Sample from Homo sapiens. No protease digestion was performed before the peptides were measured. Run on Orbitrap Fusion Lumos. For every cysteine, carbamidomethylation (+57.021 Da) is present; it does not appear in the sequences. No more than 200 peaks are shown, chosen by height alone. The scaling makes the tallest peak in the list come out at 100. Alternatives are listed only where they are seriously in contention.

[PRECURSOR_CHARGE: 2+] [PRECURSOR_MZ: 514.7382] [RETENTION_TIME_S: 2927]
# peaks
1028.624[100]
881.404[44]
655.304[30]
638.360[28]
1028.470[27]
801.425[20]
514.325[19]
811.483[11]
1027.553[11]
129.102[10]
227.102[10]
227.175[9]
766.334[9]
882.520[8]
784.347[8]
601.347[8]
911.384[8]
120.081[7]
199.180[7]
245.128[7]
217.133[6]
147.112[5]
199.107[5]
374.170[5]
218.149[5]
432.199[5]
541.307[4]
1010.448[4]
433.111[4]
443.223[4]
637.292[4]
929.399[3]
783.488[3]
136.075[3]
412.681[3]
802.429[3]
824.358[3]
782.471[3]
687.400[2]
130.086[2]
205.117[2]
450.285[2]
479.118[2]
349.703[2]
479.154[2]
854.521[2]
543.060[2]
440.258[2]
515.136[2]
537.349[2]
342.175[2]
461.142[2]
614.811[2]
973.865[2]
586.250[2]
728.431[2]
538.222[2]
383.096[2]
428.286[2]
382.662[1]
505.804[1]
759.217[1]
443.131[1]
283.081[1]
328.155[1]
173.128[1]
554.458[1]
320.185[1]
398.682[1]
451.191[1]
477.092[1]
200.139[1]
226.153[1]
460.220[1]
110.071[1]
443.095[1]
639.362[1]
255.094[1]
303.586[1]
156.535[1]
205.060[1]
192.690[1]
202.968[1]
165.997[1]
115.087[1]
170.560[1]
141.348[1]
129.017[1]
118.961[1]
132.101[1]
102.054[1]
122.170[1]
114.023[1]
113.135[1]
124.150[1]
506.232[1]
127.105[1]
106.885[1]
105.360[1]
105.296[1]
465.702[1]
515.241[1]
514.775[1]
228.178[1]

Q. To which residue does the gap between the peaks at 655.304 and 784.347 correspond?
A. The peaks are 129.043 apart, matching glutamate (E) with residue mass 129.043.

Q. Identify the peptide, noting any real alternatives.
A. FPEPDTHSV
Estimated confidence: almost certain, 99%

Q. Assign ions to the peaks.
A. 205.12 is y_2; 342.18 is y_3; 443.22 is y_4; 655.30 is y_6; 328.16 is y_6²⁺; 784.35 is y_7; 881.40 is y_8; 245.13 is b_2; 374.17 is b_3; 586.25 is b_5; 824.36 is b_7; 412.68 is b_7²⁺; 911.38 is b_8; 637.29 is y_6-H2O; 766.33 is y_7-H2O; 432.20 is y_8-H2O²⁺; 217.13 is a_2; 1028.47 is parent; 451.19 is internal PDTH; 538.22 is internal PDTHS; 102.05 is immonium E; 110.07 is immonium H; 120.08 is immonium F

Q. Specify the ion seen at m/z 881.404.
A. At m/z 881.404 the ion is y_8, which denotes the last 8 residues (PEPDTHSV), charge 1+.

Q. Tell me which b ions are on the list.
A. b2, b3, b5, b7 and b8.

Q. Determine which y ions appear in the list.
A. y2, y3, y4, y6, y7 and y8.

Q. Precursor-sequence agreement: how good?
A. m/z (calc) = 514.7378; error = +0.7 ppm.